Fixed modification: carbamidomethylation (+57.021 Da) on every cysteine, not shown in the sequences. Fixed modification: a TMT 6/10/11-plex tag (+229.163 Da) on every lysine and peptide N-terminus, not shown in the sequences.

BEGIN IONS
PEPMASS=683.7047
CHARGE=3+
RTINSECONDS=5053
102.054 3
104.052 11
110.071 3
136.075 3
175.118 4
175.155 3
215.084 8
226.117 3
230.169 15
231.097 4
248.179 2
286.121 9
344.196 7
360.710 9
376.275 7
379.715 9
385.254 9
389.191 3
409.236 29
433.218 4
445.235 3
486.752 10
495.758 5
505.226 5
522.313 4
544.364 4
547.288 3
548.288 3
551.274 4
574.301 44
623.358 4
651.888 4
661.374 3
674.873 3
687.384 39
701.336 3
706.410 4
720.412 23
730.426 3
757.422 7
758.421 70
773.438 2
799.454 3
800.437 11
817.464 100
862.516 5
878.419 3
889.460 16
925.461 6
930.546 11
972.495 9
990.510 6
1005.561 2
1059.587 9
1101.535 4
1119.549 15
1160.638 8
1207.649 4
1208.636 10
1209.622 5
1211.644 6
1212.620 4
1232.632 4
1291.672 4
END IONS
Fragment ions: {"175.12": "y1 +R", "385.25": "y3 +PI", "522.31": "y4 +H", "623.36": "y5 +T", "720.41": "y6 +P", "360.71": "y6²⁺", "817.46": "y7 +P", "409.24": "y7²⁺", "930.55": "y8 +L", "1059.59": "y9 +E", "1160.64": "y10 +T", "1291.67": "y11 +M", "574.30": "b4", "687.38": "b5 +I", "758.42": "b6 +A", "889.46": "b7 +M", "990.51": "b8 +T", "1119.55": "b9 +E", "1232.63": "b10 +L", "799.45": "y7-H2O", "800.44": "y7-NH3", "972.50": "b8-H2O", "1101.54": "b9-H2O", "730.43": "a6", "231.10": "int(TE)", "433.22": "int(PPTH)", "102.05": "imm. E", "104.05": "imm. M", "110.07": "imm. H", "230.17": "tag ion"}
Candidate: AASDIAMTELPPTHPIR (0.99)
Modifications: only the fixed ones
Formula: C87[13C]4H150N23[15N]O27S
Monoisotopic mass: 2048.0928 Da
Intensity explained: 75%
Backbone bonds with an ion: 12 of 16
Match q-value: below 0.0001
Species: Felis catus
Observed mass: 2048.092 Da

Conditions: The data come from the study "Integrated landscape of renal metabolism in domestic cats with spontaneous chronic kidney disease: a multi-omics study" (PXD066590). The sample was sourced from Felis catus. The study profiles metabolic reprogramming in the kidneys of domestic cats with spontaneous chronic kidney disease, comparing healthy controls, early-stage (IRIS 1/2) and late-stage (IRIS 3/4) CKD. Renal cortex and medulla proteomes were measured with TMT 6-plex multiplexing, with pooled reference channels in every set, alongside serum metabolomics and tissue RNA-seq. Sample details: material: kidney cortex. Protein cleavage by trypsin. What were the spectra measured on? Orbitrap Fusion Lumos.